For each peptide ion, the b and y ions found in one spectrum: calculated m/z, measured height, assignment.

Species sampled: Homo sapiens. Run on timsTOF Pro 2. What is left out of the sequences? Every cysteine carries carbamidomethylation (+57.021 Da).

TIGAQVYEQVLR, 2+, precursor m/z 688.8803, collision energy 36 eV
343.198 473 b4
387.271 380 y3
515.330 760 y4
570.325 442 b6
644.373 495 y5
807.436 999 y6
906.504 300 y7
1034.563 177 y8
1105.600 300 y9
1162.621 345 y10

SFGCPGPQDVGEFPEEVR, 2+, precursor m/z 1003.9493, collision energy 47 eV
403.230 931 y3
452.160 999 b4
629.325 270 y5
776.394 496 y6
831.345 683 b8
905.436 458 y7
946.372 601 b9
962.458 849 y8
1045.441 451 b10
1061.526 699 y9
1176.553 346 y10
1555.739 368 y14

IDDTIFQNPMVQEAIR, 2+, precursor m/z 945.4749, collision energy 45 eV
344.145 641 b3
359.240 736 y3
445.193 702 b4
488.283 675 y4
558.277 695 b5
616.341 547 y5
705.345 344 b6
715.410 479 y6
833.404 999 b7
846.450 655 y7
943.503 594 y8
947.447 500 b8
1057.546 736 y9
1185.604 520 y10
1274.609 520 b11
1332.673 391 y11
1445.757 344 y12